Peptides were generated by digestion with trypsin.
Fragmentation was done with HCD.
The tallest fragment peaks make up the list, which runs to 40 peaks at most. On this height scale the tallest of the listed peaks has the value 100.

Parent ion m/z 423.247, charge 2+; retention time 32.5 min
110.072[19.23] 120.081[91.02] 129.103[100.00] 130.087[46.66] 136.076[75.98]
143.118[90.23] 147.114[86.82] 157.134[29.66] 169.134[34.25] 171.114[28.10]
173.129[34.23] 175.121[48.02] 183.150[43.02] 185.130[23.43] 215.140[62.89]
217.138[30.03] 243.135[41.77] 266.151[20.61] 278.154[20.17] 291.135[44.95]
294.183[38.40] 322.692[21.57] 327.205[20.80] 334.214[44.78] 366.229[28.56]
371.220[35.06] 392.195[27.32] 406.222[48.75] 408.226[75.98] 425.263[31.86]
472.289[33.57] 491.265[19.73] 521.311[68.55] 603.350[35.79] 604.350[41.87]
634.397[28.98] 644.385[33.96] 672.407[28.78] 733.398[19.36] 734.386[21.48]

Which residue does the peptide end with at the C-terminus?
That is lysine (K).

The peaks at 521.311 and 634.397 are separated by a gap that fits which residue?
Gap of 113.086 observed, consistent with residue mass 113.084 for leucine or isoleucine (L/I).

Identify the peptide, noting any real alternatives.
NPIINFK (99%)

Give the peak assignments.
F immonium (120.08), y_1-H2O (129.10), y_1-NH3 (130.09), y_1 (147.11), y_2 (294.18), y_6(2+) (366.23), y_3 (408.23), y_4 (521.31), y_5 (634.40)